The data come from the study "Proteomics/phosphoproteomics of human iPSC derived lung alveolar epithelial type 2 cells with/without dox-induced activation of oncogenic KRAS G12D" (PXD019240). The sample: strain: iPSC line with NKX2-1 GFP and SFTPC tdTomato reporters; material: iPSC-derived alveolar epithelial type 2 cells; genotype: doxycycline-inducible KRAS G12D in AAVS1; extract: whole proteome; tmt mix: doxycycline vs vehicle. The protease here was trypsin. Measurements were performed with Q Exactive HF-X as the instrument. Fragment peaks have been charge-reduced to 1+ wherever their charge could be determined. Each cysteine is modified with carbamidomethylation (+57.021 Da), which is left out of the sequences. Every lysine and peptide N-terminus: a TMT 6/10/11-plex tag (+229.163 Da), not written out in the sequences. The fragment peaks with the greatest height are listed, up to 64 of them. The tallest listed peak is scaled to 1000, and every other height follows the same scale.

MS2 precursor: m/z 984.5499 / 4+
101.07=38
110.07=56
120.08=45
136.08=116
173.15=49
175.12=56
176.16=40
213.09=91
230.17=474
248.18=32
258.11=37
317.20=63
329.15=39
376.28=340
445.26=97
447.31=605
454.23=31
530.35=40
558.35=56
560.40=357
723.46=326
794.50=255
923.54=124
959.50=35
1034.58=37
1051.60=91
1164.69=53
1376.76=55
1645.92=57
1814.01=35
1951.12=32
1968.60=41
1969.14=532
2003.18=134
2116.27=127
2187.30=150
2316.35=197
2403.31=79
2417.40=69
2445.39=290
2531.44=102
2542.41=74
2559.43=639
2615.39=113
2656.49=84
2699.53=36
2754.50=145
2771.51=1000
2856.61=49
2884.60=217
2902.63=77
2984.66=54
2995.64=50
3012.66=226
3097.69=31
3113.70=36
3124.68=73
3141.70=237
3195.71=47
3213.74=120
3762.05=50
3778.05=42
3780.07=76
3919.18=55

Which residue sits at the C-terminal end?
Residue: lysine (K).

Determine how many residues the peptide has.
Residue count: 27.

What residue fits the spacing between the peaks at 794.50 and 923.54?
With a residue mass of 129.04, glutamate (E) matches the gap of 129.04.

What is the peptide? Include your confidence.
SQIGNTESELKKLAEENPDLQEAYIAK 99%

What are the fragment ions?
376.28 y1, 447.31 y2, 560.40 y3, 723.46 y4, 794.50 y5, 923.54 y6, 1051.60 y7, 1164.69 y8, 1376.76 y10, 317.20 b1, 445.26 b2, 558.35 b3, 959.50 b7, 1645.92 b11, 2003.18 b12, 2116.27 b13, 2187.30 b14, 2316.35 b15, 2445.39 b16, 2559.43 b17, 2656.49 b18, 2771.51 b19, 2884.60 b20, 3012.66 b21, 3141.70 b22, 1034.58 y7-17, 2542.41 b17-17, 2754.50 b19-17, 2995.64 b21-17, 3124.68 b22-17, 3195.71 b23-17, 530.35 a3, 2417.40 a16, 2531.44 a17, 2856.61 a20, 2984.66 a21, 3113.70 a22, 213.09 int PD, 258.11 int QE, 329.15 int QEA, 454.23 int PDLQ, 101.07 imm Q, 136.08 imm Y, 230.17 intact tag

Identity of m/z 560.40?
That peak, m/z 560.40, is y3: the last 3 residues (IAK), charge 1+.

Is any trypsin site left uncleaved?
Missed cleavage count: 2; located after K11 and K12.